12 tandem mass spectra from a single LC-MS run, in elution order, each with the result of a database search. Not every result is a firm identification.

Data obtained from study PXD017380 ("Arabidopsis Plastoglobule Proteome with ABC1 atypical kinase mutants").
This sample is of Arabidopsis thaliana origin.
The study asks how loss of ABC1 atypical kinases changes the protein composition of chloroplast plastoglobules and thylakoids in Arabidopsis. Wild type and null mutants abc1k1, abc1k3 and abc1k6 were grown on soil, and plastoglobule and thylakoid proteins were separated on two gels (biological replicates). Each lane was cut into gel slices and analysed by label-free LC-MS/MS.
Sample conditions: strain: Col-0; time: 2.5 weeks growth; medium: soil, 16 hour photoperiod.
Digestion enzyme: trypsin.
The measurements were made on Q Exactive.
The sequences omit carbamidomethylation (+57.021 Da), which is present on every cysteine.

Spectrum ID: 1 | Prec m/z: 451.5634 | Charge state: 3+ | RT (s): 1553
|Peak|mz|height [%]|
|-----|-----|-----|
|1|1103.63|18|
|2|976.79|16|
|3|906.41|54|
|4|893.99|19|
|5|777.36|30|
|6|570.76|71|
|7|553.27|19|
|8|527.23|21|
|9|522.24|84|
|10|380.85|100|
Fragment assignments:
380.85 → y10^3+
522.24 → y9^2+
570.76 → y10^2+
906.41 → y8
777.36 → y7
553.27 → y5
Sequence: VLPHESHGYSAR
Estimated confidence: 0.90
Could also be: none
Modified residues: none; Calculated mass: 1351.6633 Da; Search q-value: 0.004; Measured neutral mass: 1351.668 Da; Residues the ladder does not order: V1-L2, S6-H7, G8-R12

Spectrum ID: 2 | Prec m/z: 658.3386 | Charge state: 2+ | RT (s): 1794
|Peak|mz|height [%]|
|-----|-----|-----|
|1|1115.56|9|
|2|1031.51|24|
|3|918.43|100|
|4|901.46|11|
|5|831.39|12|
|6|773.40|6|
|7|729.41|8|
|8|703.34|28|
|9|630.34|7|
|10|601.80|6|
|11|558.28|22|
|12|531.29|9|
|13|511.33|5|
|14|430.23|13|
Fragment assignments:
918.43 → y9
703.34 → y7
1031.51 → y10
831.39 → y8
531.29 → y5
Sequence: GNLISQGDIEGGR
Estimated confidence: 0.90
Could also be: none
Modified residues: none; Calculated mass: 1314.6528 Da; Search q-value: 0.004; Measured neutral mass: 1314.663 Da; Residues the ladder does not order: G1-L3, G7-D8, I9-R13

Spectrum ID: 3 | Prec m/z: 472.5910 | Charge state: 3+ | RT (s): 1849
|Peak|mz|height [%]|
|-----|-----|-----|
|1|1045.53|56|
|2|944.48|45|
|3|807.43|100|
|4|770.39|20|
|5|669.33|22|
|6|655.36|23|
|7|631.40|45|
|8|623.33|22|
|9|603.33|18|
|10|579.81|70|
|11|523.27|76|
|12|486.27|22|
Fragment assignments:
807.43 → y7
523.27 → y9^2+
579.81 → y10^2+
1045.53 → y9
944.48 → y8
603.33 → y5
Sequence: SAVITHGFVLDEK
Estimated confidence: 0.90
Could also be: none
Modified residues: none; Calculated mass: 1414.7456 Da; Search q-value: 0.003; Measured neutral mass: 1414.751 Da; Residues the ladder does not order: S1-V3, G7-F8, V9-K13

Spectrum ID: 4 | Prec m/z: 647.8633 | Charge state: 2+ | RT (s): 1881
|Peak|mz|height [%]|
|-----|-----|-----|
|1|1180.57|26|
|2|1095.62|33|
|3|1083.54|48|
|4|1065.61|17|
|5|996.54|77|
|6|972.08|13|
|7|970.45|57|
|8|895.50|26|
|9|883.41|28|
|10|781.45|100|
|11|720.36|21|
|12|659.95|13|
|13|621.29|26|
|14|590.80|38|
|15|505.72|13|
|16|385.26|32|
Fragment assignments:
781.45 → y7
996.54 → y9
1095.62 → y10
385.26 → y3
895.50 → y8
Sequence: AQVTNPAIDPLR
Estimated confidence: 0.90
Could also be: none
Modified residues: none; Calculated mass: 1293.7041 Da; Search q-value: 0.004; Measured neutral mass: 1293.712 Da; Residues the ladder does not order: A1-Q2, P6-D9, P10-R12

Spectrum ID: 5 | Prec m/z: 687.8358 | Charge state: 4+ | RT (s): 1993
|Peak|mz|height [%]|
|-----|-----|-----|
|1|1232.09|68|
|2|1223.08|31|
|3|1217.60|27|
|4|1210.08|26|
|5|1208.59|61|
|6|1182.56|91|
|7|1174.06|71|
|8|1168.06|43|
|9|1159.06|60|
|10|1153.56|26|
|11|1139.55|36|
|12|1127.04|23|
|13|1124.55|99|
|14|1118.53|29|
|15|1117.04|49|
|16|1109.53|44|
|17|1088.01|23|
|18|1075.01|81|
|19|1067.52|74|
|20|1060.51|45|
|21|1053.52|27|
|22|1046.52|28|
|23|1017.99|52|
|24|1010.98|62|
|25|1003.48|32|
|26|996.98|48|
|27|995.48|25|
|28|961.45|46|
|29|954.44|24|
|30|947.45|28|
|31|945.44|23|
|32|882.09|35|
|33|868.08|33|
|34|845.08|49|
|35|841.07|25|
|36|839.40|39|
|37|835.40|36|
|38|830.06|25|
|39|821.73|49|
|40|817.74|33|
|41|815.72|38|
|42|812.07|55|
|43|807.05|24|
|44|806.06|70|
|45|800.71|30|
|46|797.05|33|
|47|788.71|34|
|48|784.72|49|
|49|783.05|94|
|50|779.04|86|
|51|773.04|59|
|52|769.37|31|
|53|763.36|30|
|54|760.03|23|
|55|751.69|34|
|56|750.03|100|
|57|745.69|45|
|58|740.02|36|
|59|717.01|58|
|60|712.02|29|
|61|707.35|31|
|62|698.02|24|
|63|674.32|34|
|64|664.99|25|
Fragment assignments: no ion series assigned
Sequence: none found
Measured neutral mass: 2747.314 Da

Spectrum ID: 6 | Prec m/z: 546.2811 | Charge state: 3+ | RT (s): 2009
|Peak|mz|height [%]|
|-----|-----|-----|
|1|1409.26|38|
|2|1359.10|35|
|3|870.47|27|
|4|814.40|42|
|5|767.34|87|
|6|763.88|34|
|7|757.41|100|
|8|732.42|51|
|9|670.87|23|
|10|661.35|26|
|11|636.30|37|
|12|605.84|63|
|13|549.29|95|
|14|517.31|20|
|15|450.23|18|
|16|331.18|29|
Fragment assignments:
757.41 → b8
767.34 → y6
636.30 → y5
870.47 → b9
450.23 → y3
Sequence: GAPHPPSLLMADTW[+15.9949]K
Estimated confidence: 0.40
Could also be: none
Measured neutral mass: 1635.821 Da

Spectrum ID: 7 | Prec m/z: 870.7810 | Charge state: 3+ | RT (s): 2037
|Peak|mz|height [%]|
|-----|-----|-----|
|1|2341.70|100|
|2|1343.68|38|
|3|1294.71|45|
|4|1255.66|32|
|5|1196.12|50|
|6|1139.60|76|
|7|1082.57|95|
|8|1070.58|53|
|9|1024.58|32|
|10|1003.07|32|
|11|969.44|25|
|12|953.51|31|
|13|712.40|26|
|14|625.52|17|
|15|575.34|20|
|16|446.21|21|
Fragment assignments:
1082.57 → y20^2+
1196.12 → y22^2+
1294.71 → y12
1024.58 → y9
712.40 → y6
446.21 → b4
575.34 → y5
Sequence: M[+15.9949]ANLCVVSSHTVNGVAQLHSDILK isolated at M+1
Estimated confidence: 0.90
Could also be: none
Modified residues: oxidation on M1; Calculated mass: 2608.3101 Da; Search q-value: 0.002; Measured neutral mass: 2609.321 Da (M+1 peak); Residues the ladder does not order: M1-A2, N3-L4, C5-V12, N13-V15, A16-L18, S20-K24

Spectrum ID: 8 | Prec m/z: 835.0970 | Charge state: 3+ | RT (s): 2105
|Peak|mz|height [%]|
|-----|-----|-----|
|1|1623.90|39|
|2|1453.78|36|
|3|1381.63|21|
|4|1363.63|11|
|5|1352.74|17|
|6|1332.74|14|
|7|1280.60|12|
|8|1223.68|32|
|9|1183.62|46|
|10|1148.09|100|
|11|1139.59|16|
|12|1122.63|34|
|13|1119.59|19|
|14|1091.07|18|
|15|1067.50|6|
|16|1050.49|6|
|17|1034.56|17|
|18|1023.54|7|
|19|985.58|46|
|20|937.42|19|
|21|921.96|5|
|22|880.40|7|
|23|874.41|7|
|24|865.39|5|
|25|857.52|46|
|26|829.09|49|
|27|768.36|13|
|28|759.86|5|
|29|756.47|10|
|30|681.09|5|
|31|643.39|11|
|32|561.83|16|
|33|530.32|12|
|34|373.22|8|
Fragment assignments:
1148.09 → y21^2+
829.09 → p-H2O^3+
857.52 → y8
985.58 → y9
1183.62 → y22^2+
1623.90 → y15
1453.78 → y13
1122.63 → y10
1223.68 → y11
1381.63 → b13
937.42 → b9
1119.59 → y20^2+
1091.07 → y19^2+
1352.74 → y12
561.83 → y10^2+
1139.59 → y21-NH3^2+
1280.60 → b12
1363.63 → b13-H2O
643.39 → y6
756.47 → y7
880.40 → b8
874.41 → b16^2+
1050.49 → b10
865.39 → b16-H2O^2+
759.86 → b14^2+
921.96 → b17-H2O^2+
Sequence: HAGGPW[+31.9898]ELGLTETHQTLIANGLR
Estimated confidence: 0.85
Could also be: none
Modified residues: dioxidation on W6; Calculated mass: 2502.2615 Da; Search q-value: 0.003; Measured neutral mass: 2502.269 Da; Residues the ladder does not order: P5-L8, I18-R23

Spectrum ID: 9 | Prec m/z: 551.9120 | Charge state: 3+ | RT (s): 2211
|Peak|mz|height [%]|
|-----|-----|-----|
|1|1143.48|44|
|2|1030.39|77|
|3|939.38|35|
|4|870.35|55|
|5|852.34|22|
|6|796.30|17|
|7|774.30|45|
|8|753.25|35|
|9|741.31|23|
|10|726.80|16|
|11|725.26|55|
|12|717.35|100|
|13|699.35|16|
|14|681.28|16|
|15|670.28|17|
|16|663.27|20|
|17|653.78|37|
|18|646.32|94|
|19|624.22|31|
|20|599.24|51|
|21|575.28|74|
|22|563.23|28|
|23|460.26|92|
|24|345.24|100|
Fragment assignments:
717.35 → y7
646.32 → y6
460.26 → y4
1030.39 → y9
575.28 → y5
1143.48 → y10
653.78 → y11^2+
852.34 → y8-H2O
699.35 → y7-H2O
726.80 → y12-NH3^2+
Sequence: ALYYLCEAADDAVR + an aluminium ion in place of three protons (+23.958 Da) (site open)
Estimated confidence: 0.90
Could also be: none
Measured neutral mass: 1652.714 Da

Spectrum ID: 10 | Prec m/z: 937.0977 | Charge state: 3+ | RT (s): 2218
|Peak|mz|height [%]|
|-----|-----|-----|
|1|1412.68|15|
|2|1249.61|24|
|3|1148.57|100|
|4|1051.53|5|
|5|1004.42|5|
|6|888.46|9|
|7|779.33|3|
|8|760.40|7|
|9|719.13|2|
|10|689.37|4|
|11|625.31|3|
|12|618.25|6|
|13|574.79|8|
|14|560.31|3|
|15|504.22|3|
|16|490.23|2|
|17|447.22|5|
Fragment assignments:
1148.57 → y9
1249.61 → y10
574.79 → y9^2+
625.31 → y10^2+
779.33 → b7-H2O
Sequence: FENFTGTMVTTN[+0.9840]ESTEEYKSHISR
Estimated confidence: 0.20
Could also be: FEN[+0.9840]FTGTMVTTNESTEEYKSHISR, probability 0.05; EDENKEM[+15.9949]DVIVSESGNGTGILEGENK, probability 0.05
Measured neutral mass: 2808.271 Da

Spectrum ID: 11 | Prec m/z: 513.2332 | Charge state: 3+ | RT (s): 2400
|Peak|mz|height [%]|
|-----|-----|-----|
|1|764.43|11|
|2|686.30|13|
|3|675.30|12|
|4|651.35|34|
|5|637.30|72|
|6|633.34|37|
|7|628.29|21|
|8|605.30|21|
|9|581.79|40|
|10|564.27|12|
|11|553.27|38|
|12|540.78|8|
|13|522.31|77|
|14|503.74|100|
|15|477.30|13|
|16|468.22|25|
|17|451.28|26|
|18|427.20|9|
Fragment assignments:
503.74 → y8^2+
522.31 → y4
553.27 → y9^2+
468.22 → y7^2+
686.30 → b7-CH4SO
675.30 → y5
Sequence: SDETVAM[+15.9949]IEAYLR + an aluminium ion in place of three protons (+23.958 Da) (site open)
Estimated confidence: 0.40
Could also be: none
Measured neutral mass: 1536.678 Da

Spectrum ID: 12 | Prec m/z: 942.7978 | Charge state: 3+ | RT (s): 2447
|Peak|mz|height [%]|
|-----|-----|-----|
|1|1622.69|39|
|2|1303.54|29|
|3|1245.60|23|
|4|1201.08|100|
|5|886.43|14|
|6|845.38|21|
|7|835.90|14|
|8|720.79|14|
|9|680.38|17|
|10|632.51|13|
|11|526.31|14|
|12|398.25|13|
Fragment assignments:
1201.08 → y23^2+
1622.69 → y14
1303.54 → y11
845.38 → y7
Sequence: GLPASPGAAVGQVVFTAEEAEAW[+31.9898]HSQGK
Estimated confidence: 0.35
Could also be: none
Measured neutral mass: 2825.372 Da